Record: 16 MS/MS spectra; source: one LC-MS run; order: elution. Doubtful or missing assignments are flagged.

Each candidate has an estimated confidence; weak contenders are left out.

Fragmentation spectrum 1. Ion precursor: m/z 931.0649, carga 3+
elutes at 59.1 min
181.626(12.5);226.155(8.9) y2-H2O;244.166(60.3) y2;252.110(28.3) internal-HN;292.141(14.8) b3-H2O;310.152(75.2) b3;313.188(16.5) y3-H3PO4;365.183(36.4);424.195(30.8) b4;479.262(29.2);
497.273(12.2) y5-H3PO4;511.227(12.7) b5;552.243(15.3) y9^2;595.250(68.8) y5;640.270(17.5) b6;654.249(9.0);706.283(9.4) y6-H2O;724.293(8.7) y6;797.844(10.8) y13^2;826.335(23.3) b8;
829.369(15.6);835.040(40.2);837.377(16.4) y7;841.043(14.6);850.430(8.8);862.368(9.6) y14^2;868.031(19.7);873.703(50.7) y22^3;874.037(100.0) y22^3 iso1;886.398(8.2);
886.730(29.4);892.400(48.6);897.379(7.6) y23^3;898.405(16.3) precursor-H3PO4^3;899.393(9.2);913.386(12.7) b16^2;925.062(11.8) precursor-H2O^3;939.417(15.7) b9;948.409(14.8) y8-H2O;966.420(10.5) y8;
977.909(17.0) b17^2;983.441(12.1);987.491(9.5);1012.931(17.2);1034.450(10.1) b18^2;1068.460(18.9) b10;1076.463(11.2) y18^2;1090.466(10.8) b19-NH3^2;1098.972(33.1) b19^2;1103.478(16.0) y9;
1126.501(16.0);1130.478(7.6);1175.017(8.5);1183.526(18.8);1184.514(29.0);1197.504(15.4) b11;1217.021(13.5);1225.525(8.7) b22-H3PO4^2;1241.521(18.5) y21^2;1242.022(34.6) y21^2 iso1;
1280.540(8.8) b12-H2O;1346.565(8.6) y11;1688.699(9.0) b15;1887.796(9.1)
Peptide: TAHNSEADLEETFNEHELEPSS(ph)PK
Est. probability: 0.98
Backbone bonds with an ion: 17 of 23 | Protein match: PHD finger protein 6 (Phf6, G3HGI3)

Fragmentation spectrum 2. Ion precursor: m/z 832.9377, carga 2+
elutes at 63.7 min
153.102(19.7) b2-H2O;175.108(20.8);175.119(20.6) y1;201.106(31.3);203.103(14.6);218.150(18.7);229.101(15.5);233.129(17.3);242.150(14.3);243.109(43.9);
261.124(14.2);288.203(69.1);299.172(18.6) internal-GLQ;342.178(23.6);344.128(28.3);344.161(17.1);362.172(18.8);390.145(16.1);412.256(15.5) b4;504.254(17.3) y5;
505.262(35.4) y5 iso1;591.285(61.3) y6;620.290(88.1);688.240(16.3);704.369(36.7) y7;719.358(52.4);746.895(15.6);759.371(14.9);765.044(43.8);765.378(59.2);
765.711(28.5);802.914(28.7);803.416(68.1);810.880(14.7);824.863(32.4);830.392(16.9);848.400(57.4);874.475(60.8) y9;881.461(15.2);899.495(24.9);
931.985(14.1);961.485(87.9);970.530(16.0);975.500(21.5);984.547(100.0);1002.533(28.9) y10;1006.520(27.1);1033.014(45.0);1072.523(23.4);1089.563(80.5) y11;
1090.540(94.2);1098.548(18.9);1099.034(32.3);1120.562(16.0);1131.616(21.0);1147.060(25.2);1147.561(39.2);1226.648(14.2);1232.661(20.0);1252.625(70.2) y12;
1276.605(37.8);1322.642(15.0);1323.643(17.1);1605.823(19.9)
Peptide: LGLQYSQGLISGSNAR isolated at M+1
Est. probability: 0.45
Not ruled out: LGLQ(deam)YSQGLISGSNAR (0.45); none of these (0.10)
A deamidated peptide is hard to tell from a heavier isotope of the unmodified one.
Protein match: Translation initiation factor eIF2B subunit delta (Eif2b4, A0A8C2MHI5)

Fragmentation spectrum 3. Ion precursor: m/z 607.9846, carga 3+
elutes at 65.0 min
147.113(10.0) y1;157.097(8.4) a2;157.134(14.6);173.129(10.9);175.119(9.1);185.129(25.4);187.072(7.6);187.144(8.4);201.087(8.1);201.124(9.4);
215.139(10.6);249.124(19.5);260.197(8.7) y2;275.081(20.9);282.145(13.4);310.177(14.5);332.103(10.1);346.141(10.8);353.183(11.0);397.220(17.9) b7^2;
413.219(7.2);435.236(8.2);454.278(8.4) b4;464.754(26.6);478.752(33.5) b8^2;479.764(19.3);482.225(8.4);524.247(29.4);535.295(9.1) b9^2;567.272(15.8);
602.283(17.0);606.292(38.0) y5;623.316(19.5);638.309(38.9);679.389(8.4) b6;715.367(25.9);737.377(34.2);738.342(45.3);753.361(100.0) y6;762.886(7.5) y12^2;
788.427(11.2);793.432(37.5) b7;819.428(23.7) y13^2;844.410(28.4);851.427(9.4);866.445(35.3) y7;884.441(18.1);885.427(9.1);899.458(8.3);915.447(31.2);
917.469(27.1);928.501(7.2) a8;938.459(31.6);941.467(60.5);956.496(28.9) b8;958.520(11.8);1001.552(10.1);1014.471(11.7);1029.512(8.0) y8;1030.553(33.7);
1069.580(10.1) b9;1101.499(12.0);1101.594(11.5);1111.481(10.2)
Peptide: SPLRPQNYLFGC(cam)ELK
Est. probability: 0.99
Backbone bonds with an ion: 10 of 14

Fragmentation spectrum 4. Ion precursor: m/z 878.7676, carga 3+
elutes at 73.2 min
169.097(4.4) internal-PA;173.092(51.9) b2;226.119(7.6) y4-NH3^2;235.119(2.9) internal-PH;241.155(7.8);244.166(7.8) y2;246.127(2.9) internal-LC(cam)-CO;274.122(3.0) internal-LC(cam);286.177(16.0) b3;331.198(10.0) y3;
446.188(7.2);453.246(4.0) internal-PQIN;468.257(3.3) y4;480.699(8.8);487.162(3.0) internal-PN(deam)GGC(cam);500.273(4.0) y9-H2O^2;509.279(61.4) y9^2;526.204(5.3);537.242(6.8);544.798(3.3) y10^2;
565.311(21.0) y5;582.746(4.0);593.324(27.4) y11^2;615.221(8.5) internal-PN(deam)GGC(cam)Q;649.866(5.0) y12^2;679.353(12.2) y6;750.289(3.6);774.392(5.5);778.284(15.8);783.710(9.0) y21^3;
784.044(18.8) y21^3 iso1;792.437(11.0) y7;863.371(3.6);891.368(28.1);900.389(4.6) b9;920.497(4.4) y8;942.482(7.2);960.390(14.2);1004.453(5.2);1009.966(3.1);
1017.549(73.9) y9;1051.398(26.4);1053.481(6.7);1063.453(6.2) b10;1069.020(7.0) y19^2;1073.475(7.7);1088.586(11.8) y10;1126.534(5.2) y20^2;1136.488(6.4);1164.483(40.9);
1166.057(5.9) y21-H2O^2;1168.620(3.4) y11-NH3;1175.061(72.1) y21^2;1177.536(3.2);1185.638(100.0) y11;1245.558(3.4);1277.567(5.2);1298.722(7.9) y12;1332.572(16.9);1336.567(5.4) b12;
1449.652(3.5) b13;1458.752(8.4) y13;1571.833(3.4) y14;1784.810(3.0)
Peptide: TALPN(deam)GGC(cam)QYLC(cam)LPAPQINPHSPK
Est. probability: 0.99
Backbone bonds with an ion: 18 of 23

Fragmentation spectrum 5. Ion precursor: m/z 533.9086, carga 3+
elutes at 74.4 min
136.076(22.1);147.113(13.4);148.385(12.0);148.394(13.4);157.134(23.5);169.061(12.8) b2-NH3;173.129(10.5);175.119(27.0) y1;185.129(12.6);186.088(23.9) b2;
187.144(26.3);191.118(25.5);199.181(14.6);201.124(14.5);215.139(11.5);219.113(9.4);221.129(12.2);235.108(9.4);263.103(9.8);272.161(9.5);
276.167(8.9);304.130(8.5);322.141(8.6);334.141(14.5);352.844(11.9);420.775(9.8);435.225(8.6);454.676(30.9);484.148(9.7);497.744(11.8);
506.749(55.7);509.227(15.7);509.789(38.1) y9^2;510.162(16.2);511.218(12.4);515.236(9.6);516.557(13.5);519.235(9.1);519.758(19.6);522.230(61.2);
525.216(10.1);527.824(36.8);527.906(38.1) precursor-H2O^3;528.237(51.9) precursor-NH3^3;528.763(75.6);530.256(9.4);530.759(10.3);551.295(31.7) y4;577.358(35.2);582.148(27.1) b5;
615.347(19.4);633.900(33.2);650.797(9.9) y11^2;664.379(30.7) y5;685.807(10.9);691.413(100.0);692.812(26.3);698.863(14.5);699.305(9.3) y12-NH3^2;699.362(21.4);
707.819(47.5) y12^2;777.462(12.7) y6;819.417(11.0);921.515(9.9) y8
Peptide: GQNEDPGSLLTQFR with a calcium ion in place of two protons (+37.947 Da) (unlocalised)
Est. probability: 0.90

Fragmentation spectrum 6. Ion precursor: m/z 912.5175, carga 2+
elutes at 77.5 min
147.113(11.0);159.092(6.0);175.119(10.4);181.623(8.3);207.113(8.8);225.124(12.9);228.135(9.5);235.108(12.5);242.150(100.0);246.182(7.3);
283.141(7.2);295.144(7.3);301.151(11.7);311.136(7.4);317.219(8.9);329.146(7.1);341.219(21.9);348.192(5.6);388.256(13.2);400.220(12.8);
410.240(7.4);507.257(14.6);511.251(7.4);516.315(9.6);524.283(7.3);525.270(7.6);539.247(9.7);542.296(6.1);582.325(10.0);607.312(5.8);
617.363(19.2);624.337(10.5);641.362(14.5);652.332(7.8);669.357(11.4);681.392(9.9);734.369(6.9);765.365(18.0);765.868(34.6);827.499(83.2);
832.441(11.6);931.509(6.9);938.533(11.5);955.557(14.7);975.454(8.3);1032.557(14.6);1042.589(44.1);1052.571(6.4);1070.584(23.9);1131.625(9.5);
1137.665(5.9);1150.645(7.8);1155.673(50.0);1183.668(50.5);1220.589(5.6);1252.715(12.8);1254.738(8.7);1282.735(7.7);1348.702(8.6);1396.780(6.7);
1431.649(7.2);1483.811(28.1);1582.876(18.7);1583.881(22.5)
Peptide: unknown

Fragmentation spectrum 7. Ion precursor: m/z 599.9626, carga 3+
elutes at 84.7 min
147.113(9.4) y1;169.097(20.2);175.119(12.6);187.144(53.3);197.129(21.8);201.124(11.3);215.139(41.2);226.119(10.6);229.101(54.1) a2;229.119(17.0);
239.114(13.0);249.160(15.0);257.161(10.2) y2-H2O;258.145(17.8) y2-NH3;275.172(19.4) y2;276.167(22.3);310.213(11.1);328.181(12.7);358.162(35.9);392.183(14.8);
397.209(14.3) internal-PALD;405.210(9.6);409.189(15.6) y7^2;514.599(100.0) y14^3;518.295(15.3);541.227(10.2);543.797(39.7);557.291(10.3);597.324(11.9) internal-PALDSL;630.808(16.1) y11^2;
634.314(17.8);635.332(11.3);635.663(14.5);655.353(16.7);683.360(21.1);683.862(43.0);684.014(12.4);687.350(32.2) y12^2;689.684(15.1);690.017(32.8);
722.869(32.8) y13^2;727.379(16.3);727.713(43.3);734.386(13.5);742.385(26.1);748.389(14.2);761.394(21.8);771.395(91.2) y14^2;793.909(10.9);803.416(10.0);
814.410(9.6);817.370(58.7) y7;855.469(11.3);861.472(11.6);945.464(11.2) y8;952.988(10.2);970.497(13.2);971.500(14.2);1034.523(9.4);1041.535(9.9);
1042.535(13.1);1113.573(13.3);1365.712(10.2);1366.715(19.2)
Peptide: C(pyrocam)IPALDSLKPSNEDQK
Est. probability: 0.75
Not ruled out: none of these (0.25)

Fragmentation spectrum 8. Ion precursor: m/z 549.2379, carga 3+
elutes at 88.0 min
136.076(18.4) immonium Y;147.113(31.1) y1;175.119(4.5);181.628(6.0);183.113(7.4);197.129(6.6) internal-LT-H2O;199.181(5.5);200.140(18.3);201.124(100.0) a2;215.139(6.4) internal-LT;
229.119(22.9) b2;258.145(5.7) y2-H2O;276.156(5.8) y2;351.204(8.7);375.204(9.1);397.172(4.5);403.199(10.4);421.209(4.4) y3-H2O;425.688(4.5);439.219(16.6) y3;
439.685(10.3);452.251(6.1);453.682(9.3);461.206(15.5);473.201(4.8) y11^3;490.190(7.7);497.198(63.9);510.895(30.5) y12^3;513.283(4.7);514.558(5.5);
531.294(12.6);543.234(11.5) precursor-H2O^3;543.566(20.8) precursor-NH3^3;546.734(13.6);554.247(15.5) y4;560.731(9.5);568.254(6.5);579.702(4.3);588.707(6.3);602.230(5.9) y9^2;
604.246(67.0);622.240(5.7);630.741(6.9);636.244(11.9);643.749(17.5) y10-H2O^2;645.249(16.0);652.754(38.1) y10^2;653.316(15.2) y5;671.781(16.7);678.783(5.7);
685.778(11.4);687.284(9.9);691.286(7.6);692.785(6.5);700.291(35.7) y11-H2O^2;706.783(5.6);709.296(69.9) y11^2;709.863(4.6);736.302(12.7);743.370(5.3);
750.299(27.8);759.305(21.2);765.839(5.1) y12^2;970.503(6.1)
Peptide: DLLTAYYDVDYEK and a calcium ion in place of two protons (+37.947 Da), position not fixed by the fragments
Est. probability: 0.90

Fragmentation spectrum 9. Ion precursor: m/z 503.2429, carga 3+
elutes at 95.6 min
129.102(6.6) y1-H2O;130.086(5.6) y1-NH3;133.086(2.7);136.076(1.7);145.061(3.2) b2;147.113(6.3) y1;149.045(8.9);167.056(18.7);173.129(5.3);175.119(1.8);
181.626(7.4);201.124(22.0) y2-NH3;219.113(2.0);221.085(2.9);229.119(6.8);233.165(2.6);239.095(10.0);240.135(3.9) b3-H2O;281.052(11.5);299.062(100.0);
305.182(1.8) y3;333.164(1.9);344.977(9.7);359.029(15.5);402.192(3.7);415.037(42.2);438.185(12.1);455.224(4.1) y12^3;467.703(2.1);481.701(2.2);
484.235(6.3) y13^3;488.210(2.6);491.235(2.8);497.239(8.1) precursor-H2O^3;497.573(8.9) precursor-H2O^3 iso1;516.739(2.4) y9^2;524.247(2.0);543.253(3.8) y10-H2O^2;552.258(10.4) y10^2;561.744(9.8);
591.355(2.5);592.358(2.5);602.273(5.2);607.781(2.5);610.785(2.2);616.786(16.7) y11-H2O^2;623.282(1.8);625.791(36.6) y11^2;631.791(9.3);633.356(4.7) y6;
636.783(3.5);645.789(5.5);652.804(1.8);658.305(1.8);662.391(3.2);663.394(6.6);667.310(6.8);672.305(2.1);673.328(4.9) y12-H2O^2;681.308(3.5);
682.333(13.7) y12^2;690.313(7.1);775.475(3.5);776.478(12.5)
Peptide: GSIFAVFDSIQSAK plus a calcium ion in place of two protons (+37.947 Da), site not determined
Est. probability: 0.90
Protein match: Lupus La protein homolog (Ssb, G3GU92)

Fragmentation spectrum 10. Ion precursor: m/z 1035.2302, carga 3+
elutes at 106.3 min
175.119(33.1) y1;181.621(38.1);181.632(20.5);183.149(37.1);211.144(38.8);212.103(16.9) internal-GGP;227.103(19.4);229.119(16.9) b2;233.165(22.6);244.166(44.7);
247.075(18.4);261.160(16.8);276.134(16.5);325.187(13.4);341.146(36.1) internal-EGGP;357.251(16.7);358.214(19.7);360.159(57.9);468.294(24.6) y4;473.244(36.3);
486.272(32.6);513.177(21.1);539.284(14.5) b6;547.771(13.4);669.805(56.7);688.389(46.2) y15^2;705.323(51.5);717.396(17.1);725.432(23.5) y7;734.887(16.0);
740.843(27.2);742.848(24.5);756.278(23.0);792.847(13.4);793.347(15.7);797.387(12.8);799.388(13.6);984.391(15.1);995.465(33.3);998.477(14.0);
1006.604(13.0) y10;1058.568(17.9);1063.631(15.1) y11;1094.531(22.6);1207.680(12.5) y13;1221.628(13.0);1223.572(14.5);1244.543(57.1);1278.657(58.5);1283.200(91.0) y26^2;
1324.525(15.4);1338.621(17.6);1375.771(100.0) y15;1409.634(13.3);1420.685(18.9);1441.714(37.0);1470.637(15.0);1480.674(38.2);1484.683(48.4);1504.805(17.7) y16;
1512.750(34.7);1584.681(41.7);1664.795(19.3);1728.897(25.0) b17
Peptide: VEGGPVPLESSVLVTIEPAGSGPALGVTPPVR with a sodium ion in place of a proton (+21.982 Da); the site is not settled
Est. probability: 0.40
Not ruled out: none of these (0.60)

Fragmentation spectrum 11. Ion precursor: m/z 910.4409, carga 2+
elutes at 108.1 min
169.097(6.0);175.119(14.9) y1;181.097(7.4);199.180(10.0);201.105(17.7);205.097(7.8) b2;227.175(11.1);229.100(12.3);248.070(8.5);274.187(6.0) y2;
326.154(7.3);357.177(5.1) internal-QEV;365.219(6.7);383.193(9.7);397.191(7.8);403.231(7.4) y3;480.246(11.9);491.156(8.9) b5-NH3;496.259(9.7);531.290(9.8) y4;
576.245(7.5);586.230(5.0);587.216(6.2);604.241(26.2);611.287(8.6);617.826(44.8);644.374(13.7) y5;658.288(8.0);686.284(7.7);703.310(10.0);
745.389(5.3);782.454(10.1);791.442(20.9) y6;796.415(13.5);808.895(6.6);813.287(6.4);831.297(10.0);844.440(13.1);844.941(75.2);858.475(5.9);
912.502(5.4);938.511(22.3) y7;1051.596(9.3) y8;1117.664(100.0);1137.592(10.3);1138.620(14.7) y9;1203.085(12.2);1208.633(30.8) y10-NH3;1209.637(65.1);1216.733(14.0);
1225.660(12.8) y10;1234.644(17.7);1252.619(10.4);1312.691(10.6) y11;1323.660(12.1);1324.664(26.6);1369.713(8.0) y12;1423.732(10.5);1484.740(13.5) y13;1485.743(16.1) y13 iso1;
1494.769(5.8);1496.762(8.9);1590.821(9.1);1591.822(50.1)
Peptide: FGMN(deam)GSSSLFFLQEVR
Est. probability: 0.99
Backbone bonds with an ion: 14 of 15

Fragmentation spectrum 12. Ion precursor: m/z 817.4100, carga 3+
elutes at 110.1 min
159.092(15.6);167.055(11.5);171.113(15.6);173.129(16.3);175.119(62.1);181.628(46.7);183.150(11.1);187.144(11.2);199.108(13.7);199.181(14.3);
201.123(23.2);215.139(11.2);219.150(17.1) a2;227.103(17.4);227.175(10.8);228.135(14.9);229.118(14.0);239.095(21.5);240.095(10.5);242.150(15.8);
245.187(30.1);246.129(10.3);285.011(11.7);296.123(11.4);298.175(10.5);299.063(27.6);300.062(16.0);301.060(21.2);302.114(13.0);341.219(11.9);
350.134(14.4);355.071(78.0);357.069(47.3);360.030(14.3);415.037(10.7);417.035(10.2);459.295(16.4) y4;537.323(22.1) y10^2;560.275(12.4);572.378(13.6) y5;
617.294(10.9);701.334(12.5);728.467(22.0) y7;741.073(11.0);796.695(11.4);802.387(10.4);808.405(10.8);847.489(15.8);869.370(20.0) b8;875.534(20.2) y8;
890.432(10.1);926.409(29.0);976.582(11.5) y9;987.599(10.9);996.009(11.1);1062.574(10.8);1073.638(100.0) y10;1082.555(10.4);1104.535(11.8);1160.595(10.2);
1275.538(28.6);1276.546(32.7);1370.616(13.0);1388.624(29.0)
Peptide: FVYEGSADFSC(cam)LPTFGVIIAQK isolated at M+1
Est. probability: 0.90
Backbone bonds with an ion: 7 of 21

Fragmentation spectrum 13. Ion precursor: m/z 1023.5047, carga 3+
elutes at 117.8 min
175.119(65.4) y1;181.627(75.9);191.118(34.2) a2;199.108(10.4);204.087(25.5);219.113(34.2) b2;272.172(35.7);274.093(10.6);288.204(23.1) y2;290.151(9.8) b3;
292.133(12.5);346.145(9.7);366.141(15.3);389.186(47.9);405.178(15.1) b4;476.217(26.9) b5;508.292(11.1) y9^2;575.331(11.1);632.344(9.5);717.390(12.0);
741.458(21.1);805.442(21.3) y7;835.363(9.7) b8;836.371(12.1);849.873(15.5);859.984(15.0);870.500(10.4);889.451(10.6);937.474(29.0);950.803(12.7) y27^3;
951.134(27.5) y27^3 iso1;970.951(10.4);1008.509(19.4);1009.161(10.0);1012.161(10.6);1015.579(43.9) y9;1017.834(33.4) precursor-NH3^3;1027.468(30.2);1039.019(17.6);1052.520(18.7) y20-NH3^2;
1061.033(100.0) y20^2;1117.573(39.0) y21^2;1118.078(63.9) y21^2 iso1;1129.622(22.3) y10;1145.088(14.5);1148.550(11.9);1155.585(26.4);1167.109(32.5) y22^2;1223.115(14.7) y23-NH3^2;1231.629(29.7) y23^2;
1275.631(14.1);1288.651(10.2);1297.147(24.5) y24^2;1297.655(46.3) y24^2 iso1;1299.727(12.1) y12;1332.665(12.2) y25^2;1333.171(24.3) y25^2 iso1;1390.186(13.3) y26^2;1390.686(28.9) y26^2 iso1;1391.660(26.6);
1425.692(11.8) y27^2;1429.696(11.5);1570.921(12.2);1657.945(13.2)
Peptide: AFADAMEVIPSTLAENAGLNPISTVTELR, carrying a calcium ion in place of two protons (+37.947 Da) at an undetermined site
Est. probability: 0.90

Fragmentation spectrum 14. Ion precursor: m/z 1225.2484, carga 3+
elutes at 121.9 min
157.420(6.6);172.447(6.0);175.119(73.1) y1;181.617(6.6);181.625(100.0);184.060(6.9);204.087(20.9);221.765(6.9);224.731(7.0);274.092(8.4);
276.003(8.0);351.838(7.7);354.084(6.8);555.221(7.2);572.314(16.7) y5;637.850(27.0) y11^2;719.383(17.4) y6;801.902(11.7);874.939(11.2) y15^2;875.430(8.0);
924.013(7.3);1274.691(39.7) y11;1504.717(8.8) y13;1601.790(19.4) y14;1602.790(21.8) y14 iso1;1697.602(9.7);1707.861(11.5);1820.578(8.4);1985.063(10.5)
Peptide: ASSLSTYNIAEQDFSYFFPDDPPTFIFSPVNR isolated at M+1
Est. probability: 0.60
Not ruled out: none of these (0.40)

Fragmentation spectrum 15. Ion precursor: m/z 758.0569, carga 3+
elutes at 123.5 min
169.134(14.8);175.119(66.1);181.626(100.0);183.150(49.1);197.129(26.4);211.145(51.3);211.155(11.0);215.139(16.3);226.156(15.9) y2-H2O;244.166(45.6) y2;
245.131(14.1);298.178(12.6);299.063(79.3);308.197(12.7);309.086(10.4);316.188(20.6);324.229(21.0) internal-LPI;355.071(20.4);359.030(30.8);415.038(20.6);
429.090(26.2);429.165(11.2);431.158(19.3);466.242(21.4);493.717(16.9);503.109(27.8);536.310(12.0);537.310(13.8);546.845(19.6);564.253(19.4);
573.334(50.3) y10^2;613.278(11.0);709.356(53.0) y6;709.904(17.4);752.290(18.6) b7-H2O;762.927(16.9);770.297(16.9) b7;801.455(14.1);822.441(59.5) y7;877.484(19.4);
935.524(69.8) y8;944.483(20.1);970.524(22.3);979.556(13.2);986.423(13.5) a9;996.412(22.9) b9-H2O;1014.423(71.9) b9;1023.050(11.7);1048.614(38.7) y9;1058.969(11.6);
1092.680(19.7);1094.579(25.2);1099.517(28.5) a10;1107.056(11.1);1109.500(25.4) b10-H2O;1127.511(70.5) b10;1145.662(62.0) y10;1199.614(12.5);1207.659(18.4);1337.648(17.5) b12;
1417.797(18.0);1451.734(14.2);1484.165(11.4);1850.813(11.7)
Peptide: EGFDALDPFLPILISNYTPK with a sodium ion in place of a proton (+21.982 Da) (unlocalised)
Est. probability: 0.40
Not ruled out: none of these (0.60)

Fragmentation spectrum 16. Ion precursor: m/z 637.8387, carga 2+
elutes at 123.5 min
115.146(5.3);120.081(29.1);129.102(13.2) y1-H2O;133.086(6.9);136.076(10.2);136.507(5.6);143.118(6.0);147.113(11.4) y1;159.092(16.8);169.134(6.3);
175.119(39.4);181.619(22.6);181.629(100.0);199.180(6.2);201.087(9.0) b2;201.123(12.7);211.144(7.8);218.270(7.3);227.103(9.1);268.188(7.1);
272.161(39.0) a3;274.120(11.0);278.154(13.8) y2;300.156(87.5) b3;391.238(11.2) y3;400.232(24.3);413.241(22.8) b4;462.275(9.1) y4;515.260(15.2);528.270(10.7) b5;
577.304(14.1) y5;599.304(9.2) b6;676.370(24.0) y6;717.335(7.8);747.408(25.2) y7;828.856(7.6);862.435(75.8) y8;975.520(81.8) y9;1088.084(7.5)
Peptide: (fo)-TAVLDAVDALMK
Est. probability: 0.80
Not ruled out: T(fo)AVLDAVDALMK (0.05)
The site of the modification is ambiguous.

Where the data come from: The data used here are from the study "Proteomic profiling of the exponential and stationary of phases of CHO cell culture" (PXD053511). The sample was sourced from Cricetulus griseus. Conditions of this sample: strain: CHO-K1GS (non-antibody producing); material: cell pellet; medium: CD FortiCHO with 4 mM L-glutamine; treatment: cycloheximide before harvest; dose: 100 µg/ml for 5 min; time: 96 h (exponential phase). Digestion: trypsin. Note that the data were acquired on Orbitrap Eclipse with HCD fragmentation.